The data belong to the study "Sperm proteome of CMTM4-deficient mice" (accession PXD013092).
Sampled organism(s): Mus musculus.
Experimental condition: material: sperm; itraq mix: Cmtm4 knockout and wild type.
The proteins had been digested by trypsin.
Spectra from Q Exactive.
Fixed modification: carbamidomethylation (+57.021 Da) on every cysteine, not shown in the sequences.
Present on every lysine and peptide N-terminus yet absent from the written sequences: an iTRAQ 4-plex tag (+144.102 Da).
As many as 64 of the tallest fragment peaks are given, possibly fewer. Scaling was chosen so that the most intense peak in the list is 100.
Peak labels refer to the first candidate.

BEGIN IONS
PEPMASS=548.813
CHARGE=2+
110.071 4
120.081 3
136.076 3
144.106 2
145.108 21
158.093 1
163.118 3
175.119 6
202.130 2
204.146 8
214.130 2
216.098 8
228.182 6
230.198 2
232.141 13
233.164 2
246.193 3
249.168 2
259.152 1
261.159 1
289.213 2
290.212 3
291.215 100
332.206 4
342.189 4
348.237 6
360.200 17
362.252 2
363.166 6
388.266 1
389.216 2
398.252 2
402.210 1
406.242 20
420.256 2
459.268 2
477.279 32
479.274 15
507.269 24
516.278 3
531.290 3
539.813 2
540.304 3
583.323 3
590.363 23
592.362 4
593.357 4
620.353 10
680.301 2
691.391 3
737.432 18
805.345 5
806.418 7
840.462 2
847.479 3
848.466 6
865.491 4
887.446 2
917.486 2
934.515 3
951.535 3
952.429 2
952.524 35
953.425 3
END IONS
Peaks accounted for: y1 +K (291.215); y2 +D (406.242); y3 +A (477.279); y4 +L (590.363); y5 +F (737.432); y6 +Q (865.491); b1 +S (232.141); b2 +Q (360.200); b3 +F (507.269); b4 +L (620.353); b5 +A (691.391); b6 +D (806.418); y2-NH3 (389.216); y3-H2O (459.268); y6-H2O (847.479); y6-NH3 (848.466); b2-H2O (342.189); a1 (204.146); a2 (332.206); a3 (479.274); a4 (592.362); p-H2O++ (539.813); p-NH3++ (540.304); FL-CO internal (233.164); FL internal (261.159); immonium F (120.081); intact tag (145.108)
Top hit: SQFLADK
Chance of being right: 99%
Formula: C44[13C]6H81N11[15N]2O14
Share of listed intensity explained: 71%
Precursor neutral mass: 1095.611 Da
Order taken from the database: none